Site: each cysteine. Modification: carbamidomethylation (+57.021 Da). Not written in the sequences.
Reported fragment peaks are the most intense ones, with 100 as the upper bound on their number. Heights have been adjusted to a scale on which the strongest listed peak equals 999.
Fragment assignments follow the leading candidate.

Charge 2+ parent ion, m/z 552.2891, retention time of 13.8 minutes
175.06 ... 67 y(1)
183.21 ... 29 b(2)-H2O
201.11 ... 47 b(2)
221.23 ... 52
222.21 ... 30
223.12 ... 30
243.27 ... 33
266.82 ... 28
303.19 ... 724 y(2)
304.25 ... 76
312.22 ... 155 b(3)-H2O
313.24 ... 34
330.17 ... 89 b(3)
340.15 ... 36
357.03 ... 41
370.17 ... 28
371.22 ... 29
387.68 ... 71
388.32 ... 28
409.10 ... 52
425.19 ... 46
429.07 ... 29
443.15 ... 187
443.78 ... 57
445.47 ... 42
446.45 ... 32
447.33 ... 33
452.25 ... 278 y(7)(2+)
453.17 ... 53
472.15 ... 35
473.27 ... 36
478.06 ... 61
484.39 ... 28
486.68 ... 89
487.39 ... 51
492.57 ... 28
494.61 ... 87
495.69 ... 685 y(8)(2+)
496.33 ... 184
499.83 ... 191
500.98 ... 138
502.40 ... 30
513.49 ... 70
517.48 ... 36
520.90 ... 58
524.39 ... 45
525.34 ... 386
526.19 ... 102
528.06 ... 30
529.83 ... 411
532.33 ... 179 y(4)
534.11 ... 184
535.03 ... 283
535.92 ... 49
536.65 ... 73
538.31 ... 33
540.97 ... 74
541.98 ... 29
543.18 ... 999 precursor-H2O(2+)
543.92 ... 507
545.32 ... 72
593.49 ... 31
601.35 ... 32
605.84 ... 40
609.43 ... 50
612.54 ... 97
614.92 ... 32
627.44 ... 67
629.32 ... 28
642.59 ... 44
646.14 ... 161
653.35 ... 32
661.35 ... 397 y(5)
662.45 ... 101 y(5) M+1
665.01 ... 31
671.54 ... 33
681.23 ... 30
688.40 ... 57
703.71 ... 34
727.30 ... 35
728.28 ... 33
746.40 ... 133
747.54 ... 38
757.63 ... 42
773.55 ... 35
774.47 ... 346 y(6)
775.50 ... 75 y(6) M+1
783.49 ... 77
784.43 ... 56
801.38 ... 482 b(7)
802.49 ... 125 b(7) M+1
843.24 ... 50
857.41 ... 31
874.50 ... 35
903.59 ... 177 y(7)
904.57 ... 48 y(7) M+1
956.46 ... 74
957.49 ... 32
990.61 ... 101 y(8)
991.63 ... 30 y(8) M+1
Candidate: ISELENDKR, 0.99
Mods: none
Calculated mass: 1102.5619 Da
Matched intensity: 46%
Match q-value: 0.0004
Measured neutral mass: 1102.564 Da
Order not fixed by the main ion series: N6-D7

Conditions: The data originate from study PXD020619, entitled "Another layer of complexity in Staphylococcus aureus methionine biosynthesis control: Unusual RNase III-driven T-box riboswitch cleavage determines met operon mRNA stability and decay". Sample: Staphylococcus aureus subsp. aureus str. Newman. The sample: strain: Newman; material: cells; medium: chemically defined medium without methionine; treatment: methionine addition after methionine deprivation; dose: 10 mM methionine; time: 240 min after methionine addition; method: Orbitrap Elite, label-free. The digesting enzyme was trypsin. Fragmentation method: CID. Fragment masses are of low resolution, good to about 0.5 m/z.